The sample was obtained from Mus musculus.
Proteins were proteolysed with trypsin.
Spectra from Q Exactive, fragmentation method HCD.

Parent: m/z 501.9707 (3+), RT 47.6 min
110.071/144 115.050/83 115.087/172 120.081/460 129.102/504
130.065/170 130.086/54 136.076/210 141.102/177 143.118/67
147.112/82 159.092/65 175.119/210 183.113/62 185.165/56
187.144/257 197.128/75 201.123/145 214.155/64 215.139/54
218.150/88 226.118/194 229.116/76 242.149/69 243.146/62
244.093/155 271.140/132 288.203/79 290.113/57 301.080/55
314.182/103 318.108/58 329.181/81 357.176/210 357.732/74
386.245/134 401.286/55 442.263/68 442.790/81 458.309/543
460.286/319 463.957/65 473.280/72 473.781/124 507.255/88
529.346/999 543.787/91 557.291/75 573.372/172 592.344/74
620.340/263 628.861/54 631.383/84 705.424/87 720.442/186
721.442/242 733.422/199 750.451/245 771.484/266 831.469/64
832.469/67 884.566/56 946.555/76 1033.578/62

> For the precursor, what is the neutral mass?
Evaluating 3 × (m/z − 1.00728) gives 1502.890 Da.

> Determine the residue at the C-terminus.
The residue is arginine (R).

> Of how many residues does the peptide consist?
13 amino acid residues.

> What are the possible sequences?
KYASGLLK(gg)AGLIR
Posterior probability: 99%

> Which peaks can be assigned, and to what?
{"y1 +R": 175.119, "y2 +I": 288.203, "y3 +L": 401.286, "y4 +G": 458.309, "y5 +A": 529.346, "y6 +K(gg)": 771.484, "y6^2": 386.245, "y7 +L": 884.566, "y7^2": 442.790, "b5": 507.255, "b6 +L": 620.340, "b7 +L": 733.422, "a6": 592.344, "internal AGL": 242.149, "internal ASGL": 329.181, "Imm-Y": 136.076}

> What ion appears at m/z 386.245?
m/z 386.245: y6^2, the last 6 residues (KAGLIR), charge 2+.

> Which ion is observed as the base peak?
m/z: 529.346 | Ion: y5 | Description: the last 5 residues (AGLIR), charge 1+

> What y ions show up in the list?
y1, y2, y3, y4, y5, y6 and y7.